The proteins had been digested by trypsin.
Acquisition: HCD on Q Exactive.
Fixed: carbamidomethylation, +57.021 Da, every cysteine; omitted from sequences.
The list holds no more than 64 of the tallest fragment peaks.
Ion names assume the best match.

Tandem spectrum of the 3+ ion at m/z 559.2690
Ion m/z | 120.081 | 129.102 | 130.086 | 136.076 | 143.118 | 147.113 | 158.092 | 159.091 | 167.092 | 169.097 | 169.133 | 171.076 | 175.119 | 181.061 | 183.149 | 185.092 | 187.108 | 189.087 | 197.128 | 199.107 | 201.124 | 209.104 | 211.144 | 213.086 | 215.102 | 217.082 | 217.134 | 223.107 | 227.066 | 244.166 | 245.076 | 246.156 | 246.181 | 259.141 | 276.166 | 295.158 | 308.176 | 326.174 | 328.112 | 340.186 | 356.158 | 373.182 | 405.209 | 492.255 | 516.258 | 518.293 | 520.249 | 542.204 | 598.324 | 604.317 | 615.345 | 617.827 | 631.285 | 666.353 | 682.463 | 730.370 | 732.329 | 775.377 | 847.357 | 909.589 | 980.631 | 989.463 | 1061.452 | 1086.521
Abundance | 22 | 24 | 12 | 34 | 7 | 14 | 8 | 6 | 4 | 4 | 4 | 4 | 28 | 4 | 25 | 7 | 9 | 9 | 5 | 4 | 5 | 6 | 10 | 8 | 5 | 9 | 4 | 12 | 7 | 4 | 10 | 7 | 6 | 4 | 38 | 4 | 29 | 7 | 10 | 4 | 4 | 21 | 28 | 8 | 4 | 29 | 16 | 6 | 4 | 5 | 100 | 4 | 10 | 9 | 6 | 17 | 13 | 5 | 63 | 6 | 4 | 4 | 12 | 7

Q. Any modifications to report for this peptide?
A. Yes, it has deamidation on N6.

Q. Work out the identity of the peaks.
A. y1+ +R = 175.119, y2+ +T = 276.166, y3+ +E = 405.209, y4+ +I = 518.293, y5+ +P = 615.345, y5++ = 308.176, y6+ +D = 730.370, b2+ +SE = 217.082, b3+ +R = 373.182, b4+ +F = 520.249, b6+ +PN[Deamidated] = 732.329, b7+ +D = 847.357, b9+ +VD = 1061.452, y1-NH3+ = 158.092, y2-NH3+ = 259.141, y5-NH3+ = 598.324, b3-NH3+ = 356.158, a2+ = 189.087, a4+ = 492.255, int. PI-CO = 183.149, int. PN[Deamidated]-CO = 185.092, int. DV-CO = 187.108, int. PI = 211.144, int. PN[Deamidated] = 213.086, int. DV = 215.102, int. PN[Deamidated]D = 328.112, int. PIE = 340.186, int. RFPN[Deamidated] = 516.258, int. PN[Deamidated]DVD = 542.204, immonium F = 120.081

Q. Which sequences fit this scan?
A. SERFPN[Deamidated]DVDPIETR (confident, 98%)

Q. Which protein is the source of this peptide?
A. Pyruvate dehydrogenase E1 component (aceE, P0AFG9), residues 2 to 15.

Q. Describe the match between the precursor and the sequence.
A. The m/z should be 559.2689 in theory, so the error is +0.1 ppm.